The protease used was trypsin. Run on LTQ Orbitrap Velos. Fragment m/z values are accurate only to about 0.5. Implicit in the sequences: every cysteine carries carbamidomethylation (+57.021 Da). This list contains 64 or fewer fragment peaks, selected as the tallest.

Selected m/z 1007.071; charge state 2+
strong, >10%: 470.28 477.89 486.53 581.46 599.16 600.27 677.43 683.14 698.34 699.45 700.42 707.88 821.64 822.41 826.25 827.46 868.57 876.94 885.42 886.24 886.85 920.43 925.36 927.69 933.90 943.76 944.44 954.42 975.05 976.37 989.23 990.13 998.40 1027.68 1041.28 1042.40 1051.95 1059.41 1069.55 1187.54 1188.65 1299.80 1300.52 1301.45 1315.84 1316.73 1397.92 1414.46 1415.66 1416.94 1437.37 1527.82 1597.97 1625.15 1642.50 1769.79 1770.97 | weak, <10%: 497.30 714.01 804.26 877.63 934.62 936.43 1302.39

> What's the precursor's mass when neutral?
Result 2012.127 Da; calc: (m/z − 1.00728) × 2.

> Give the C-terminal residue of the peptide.
Lysine [K].

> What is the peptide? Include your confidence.
IKEVEVKKDTEDINKPK, probability 99%

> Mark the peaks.
470.28 b4, 477.89 b8++, 599.16 b5 or y5, 698.34 b6, 699.45 b6 isotope, 707.88 y12++ or b12++, 821.64 b14++ or y14++, 826.25 b7 or y7-NH3, 885.42 b15++, 936.43 b8-H2O, 944.44 y8, 954.42 b8, 1059.41 y9, 1069.55 b9, 1187.54 y10, 1188.65 y10 isotope, 1299.80 b11, 1315.84 y11, 1316.73 y11 isotope, 1414.46 y12 or b12, 1527.82 b13, 1769.79 b15